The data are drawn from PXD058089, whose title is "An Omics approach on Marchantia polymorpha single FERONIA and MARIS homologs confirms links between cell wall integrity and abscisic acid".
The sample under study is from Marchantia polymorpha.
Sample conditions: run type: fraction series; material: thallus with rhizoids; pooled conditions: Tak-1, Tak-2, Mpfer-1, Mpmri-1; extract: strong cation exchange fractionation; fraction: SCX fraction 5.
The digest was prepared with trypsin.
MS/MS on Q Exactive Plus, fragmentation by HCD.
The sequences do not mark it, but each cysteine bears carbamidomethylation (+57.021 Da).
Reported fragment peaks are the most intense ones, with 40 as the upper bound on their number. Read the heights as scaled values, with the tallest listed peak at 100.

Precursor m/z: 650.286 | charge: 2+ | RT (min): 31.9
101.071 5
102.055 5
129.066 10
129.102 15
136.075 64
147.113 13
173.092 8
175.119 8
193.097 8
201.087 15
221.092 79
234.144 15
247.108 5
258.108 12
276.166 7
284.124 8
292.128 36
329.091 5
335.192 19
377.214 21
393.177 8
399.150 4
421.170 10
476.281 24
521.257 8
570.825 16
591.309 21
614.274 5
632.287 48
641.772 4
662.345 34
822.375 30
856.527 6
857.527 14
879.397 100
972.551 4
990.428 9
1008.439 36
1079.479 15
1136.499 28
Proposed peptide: YGAEGCADVTTR 99%
Mods: only the fixed ones | Molecular formula: C52H82N16O21S | Monoisotopic mass: 1298.5561 Da | Cleavages seen: 11 of 11 | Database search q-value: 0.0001 | Measured neutral mass: 1298.557 Da
Annotated peaks:
| m/z | ion |
|---|---|
| 101.071 | internal-GA-CO |
| 102.055 | imm. E |
| 129.066 | internal-GA |
| 136.075 | imm. Y |
| 173.092 | internal-AE-CO |
| 175.119 | y1 |
| 193.097 | a2 |
| 201.087 | internal-AE |
| 221.092 | b2 |
| 258.108 | internal-GAE |
| 276.166 | y2 |
| 292.128 | b3 |
| 377.214 | y3 |
| 393.177 | a4 |
| 421.170 | b4 |
| 476.281 | y4 |
| 591.309 | y5 |
| 641.772 | prec-NH3++ |
| 662.345 | y6 |
| 822.375 | y7 |
| 879.397 | y8 |
| 990.428 | y9-H2O |
| 1008.439 | y9 |
| 1079.479 | y10 |
| 1136.499 | y11 |